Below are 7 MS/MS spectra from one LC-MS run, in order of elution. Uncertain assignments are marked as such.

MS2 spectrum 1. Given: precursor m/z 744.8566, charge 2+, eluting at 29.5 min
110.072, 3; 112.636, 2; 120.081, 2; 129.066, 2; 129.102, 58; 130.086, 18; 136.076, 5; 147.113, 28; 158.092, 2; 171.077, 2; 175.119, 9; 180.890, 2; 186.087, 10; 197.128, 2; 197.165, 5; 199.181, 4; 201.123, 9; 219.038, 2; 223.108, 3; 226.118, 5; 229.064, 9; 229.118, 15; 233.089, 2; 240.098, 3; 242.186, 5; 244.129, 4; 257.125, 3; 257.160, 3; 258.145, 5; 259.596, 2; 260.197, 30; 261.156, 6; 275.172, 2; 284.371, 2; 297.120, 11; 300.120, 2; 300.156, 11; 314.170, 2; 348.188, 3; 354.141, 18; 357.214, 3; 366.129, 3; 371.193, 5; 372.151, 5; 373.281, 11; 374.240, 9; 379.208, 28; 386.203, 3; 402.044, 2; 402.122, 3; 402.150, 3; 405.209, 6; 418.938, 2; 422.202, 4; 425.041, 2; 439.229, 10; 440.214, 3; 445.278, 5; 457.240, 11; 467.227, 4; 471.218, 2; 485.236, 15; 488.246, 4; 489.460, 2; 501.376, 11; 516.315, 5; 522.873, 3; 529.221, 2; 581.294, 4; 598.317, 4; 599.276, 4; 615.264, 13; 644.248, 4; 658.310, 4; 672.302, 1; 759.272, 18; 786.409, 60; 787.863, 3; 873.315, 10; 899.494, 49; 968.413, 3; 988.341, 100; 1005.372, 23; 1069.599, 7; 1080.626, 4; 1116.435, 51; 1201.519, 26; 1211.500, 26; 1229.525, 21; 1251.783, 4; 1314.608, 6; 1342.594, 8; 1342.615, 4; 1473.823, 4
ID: MN[-17.0265]GSRDDNDKLLK
Reliability: moderate, 70%
Runners-up: something else (very weak, 30%)
Matched peaks:
129.102 y1-H2O
130.086 y1-NH3
147.113 y1
229.064 b2
242.186 y2-H2O
260.197 y2
357.214 y6-NH3++
373.281 y3
501.376 y4
529.221 b5
615.264 b11++
644.248 b6
759.272 b7
873.315 b8
988.341 b9
1116.435 b10
1201.519 a11
1211.500 b11-H2O
1229.525 b11
1314.608 a12
1342.615 b12

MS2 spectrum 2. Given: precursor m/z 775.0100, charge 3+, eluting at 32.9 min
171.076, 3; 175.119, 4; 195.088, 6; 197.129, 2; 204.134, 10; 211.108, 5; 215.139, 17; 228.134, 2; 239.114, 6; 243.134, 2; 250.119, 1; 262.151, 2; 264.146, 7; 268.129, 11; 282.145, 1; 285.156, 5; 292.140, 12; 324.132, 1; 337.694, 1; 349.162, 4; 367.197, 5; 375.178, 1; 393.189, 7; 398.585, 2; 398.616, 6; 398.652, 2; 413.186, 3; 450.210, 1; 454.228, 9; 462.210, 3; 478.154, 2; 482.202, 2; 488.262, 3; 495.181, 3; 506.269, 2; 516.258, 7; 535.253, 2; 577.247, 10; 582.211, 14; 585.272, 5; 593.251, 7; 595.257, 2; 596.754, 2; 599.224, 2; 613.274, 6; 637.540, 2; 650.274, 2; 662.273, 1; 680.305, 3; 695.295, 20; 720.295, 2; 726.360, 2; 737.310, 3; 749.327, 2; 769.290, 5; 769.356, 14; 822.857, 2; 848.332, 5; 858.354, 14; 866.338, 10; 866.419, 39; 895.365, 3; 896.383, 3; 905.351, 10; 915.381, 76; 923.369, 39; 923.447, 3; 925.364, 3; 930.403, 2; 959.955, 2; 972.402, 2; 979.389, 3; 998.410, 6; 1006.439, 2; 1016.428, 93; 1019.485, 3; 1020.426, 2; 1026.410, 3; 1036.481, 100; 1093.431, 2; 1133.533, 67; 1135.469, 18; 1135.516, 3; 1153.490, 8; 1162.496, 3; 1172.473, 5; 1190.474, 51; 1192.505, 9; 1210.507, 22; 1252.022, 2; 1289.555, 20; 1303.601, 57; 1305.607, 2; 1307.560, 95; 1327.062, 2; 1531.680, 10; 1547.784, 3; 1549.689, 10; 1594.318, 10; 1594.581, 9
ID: GPP[+15.9949]GHMGSEGPP[+15.9949]GPP[+15.9949]GPP[+15.9949]AMSYGK
Reliability: weak, 50%
Runners-up: GP[+15.9949]PGHMGSEGPP[+15.9949]GPP[+15.9949]GPP[+15.9949]AMSYGK (very weak, 15%); GP[+15.9949]PGHMGSEGPP[+15.9949]GPP[+15.9949]GPPAM[+15.9949]SYGK (very weak, 5%); something else (very weak, 30%)
Matched peaks for the first candidate:
171.076 internal P[+15.9949]G
195.088 internal GH
204.134 y2
211.108 internal PP[+15.9949]
250.119 b3-H2O
268.129 b3
282.145 internal PP[+15.9949]A
367.197 y3
413.186 internal PP[+15.9949]AM
454.228 y4
462.210 b5
535.253 internal PP[+15.9949]GPP[+15.9949]G
585.272 y5
593.251 b6
650.274 b7
720.295 b16-H2O++
737.310 b8
769.356 y7
848.332 b9-H2O
866.338 b9
866.419 y8
905.351 b10-H2O
923.369 b10
1020.426 b11
1036.481 y10
1133.533 y11
1162.496 a13
1172.473 b13-H2O
1190.474 b13
1303.601 y13

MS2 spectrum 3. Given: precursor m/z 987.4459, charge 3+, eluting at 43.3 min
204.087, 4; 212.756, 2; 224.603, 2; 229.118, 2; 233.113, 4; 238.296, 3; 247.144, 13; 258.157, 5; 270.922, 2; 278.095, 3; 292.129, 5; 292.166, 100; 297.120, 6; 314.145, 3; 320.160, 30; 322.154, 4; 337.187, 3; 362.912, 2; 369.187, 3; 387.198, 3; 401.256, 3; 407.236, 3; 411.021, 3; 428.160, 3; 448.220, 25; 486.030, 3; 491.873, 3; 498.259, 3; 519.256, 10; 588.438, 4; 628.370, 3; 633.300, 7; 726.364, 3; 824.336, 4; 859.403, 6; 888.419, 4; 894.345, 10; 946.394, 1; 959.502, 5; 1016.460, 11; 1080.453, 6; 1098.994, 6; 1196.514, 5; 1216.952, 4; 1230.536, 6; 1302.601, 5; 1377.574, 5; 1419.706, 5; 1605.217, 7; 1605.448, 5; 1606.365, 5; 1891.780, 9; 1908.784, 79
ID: [+57.0215]-VYQAGGMPGGMHEASGAGGGSGKGPTIEEVD
Reliability: weak, 40%
Runners-up: something else (weak, 60%)
Matched peaks:
229.118 internal EV
233.113 y2
292.129 internal YQ
292.166 a2
314.145 internal QAGG
320.160 b2
448.220 b3
519.256 b4
633.300 b6
859.403 y8
1098.994 y24++

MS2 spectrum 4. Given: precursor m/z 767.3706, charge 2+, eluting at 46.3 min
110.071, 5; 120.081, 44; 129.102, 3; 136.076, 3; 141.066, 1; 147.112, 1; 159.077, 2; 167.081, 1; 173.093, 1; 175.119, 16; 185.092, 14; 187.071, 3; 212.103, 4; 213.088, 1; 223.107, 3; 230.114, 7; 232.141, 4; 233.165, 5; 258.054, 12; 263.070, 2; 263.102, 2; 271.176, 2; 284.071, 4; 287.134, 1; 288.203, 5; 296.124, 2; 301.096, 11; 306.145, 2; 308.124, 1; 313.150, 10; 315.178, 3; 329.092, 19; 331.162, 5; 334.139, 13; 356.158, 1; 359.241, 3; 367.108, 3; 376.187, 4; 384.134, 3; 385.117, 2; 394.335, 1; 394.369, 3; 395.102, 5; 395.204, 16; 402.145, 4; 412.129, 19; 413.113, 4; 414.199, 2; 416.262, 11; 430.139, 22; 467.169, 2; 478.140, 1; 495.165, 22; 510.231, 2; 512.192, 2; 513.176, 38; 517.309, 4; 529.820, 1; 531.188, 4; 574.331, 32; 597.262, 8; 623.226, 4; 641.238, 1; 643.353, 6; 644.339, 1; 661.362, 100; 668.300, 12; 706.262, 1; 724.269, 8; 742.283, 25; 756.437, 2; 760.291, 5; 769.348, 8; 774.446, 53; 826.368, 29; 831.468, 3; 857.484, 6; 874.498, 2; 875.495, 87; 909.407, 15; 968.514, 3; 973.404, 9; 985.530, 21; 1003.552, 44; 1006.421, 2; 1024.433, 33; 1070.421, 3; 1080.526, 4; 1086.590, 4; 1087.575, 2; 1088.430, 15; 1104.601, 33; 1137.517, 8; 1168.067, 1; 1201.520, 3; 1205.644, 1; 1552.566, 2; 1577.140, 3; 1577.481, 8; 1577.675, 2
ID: C[+57.0215]N[-17.0265]ATTQTISGTGALR
Reliability: moderate, 75%
Runners-up: something else (very weak, 25%)
Matched peaks:
141.066 internal GT-H2O
159.077 internal GT
173.093 internal AT
175.119 y1
212.103 internal TQ-H2O
230.114 internal TQ
258.054 b2
271.176 y2-NH3
287.134 internal GTGA
288.203 y2
301.096 a3
313.150 internal TTQ-H2O
329.092 b3
331.162 internal TTQ
359.241 y3
402.145 a4
412.129 b4-H2O
413.113 b4-NH3
416.262 y4
430.139 b4
513.176 b5-H2O
517.309 y5
531.188 b5
574.331 y6
641.238 b6-H2O
643.353 y7-H2O
644.339 y7-NH3
661.362 y7
742.283 b7-H2O
756.437 y8-H2O
760.291 b7
774.446 y8
857.484 y9-H2O
875.495 y9
1003.552 y10
1086.590 y11-H2O
1087.575 y11-NH3
1104.601 y11
1205.644 y12

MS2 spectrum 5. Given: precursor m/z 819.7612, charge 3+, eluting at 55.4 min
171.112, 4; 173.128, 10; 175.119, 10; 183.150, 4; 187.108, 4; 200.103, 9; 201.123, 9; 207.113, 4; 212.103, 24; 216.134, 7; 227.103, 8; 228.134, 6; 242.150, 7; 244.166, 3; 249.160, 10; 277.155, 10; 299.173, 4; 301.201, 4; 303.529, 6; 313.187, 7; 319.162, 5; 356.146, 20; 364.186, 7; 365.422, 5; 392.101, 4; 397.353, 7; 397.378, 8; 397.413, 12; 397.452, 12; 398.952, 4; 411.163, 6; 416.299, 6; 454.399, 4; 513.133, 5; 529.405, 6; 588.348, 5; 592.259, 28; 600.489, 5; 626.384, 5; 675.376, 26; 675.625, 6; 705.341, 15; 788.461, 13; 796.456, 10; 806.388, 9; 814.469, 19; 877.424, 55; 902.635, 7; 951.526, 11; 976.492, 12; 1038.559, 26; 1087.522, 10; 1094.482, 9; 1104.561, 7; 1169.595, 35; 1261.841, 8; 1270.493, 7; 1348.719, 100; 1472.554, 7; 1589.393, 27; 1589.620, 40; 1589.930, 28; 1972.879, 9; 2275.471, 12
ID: LYSFAQQNGVPNVSYISGDKIR as its M+1 isotope
Reliability: strong, 85%
Runners-up: LYSFAQQN[+0.9840]GVPNVSYISGDKIR (very weak, 5%)
Matched intensity: 28%
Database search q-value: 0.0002
Matched peaks for the first candidate:
175.119 y1
249.160 a2
277.155 b2
364.186 b3
416.299 y3
588.348 y5
675.376 y6
788.461 y7
951.526 y8
1038.559 y9
1348.719 y12

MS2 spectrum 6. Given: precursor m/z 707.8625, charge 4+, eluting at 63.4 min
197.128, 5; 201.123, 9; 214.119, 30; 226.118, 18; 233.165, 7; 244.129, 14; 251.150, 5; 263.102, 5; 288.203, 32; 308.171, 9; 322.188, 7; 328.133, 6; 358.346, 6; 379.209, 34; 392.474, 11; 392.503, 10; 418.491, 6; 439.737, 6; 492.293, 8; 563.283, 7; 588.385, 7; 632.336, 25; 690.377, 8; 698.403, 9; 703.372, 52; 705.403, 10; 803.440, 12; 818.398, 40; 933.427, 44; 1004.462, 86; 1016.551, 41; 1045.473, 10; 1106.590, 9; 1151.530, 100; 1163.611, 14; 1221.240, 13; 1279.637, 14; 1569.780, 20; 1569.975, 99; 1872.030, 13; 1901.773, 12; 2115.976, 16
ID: NVAIH[+57.0215]LPVDFVTADKFADDANTEIR
Reliability: very weak, 30%
Runners-up: something else (moderate, 70%)
Matched peaks:
197.128 internal PV
201.123 internal VT
214.119 b2
244.129 internal DK
263.102 internal DF
288.203 y2
308.171 internal IH[+57.0215]
379.209 internal AIH[+57.0215]
492.293 internal AIH[+57.0215]L
632.336 y5
703.372 y6
705.403 b6
818.398 y7
933.427 y8
1004.462 y9
1016.551 b9
1151.530 y10
1163.611 b10
1279.637 y11

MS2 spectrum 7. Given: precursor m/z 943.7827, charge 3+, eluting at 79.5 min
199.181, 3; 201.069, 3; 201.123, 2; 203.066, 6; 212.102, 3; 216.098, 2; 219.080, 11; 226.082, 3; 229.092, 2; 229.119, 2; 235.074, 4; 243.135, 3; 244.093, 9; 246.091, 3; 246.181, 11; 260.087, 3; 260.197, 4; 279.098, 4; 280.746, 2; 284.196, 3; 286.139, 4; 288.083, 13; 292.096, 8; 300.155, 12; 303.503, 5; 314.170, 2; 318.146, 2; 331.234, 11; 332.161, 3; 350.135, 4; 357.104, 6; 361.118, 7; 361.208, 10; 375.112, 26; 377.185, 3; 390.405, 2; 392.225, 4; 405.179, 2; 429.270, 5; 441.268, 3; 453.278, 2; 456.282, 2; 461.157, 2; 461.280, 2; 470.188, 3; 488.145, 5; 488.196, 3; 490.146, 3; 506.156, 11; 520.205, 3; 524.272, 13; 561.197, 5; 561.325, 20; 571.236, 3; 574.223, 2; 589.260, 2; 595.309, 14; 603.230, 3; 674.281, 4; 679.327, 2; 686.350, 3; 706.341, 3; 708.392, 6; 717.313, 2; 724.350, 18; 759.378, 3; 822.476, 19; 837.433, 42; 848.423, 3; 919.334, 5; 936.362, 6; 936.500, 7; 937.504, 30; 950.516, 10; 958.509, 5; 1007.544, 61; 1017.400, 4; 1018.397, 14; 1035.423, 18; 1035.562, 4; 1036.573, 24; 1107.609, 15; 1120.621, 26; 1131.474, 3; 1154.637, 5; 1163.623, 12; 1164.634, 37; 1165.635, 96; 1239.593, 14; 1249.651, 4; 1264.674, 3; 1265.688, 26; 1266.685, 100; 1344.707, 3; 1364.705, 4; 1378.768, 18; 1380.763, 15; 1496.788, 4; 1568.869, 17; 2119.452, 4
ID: SM[+15.9949]GLDMNNGVIADMNELGIIEAYDVK as its M+1 isotope
Reliability: moderate, 75%
Runners-up: SM[+15.9949]GLDMNNGVIADMN[+0.9840]ELGIIEAYDVK (very weak, 25%)
Matched peaks for the first candidate:
235.074 b2
246.181 y2
284.196 internal VIA
286.139 internal GLD
292.096 b3
300.155 internal IAD
314.170 internal IEA
318.146 internal M[+15.9949]GL
350.135 internal AYD
361.118 internal DMN
361.208 y3
377.185 a4
405.179 b4
520.205 b5
524.272 y4
595.309 y5
706.341 y6-H2O
724.350 y6
837.433 y7
919.334 b9-NH3
936.362 b9
950.516 y8
1007.544 y9
1018.397 b10-NH3
1035.423 b10
1120.621 y10
1131.474 b11-NH3

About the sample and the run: This one is from Schistosoma mansoni. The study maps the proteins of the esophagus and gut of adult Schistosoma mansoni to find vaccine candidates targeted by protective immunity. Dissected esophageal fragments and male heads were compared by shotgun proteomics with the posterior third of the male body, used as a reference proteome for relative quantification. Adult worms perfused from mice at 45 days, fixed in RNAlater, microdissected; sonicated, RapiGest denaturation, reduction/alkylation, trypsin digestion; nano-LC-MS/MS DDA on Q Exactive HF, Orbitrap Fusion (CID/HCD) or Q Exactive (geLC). Experimental condition: material: esophageal fragment; time: adult, 45 days after mouse infection. Enzyme used for proteolysis: trypsin.